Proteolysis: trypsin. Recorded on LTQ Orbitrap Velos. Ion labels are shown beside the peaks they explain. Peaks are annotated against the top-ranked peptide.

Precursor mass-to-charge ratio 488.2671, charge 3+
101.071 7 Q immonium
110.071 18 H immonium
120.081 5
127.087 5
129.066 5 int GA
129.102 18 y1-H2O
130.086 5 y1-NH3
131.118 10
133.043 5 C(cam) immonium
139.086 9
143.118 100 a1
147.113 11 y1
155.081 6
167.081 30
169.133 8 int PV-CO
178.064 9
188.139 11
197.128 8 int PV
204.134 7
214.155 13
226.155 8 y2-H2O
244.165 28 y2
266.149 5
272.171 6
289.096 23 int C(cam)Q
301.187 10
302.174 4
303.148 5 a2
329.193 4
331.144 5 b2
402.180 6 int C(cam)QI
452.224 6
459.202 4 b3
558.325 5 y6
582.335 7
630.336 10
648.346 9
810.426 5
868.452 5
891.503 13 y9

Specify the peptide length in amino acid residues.
Number of residues: 13.

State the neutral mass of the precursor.
M = (m/z − 1.00728) × 3 = 1461.779 Da.

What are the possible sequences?
(cam)-LC(cam)QIPVHGASVPK
Confidence: strong, 90%

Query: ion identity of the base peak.
Ion: a1. m/z: 143.118. Corresponds to the first residue (L), charge 1+, minus CO.

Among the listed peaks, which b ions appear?
b2 and b3.

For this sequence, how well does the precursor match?
Using the theoretical m/z of 488.2660, one obtains an error of +2.2 ppm.

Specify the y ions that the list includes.
y1, y2, y6 and y9.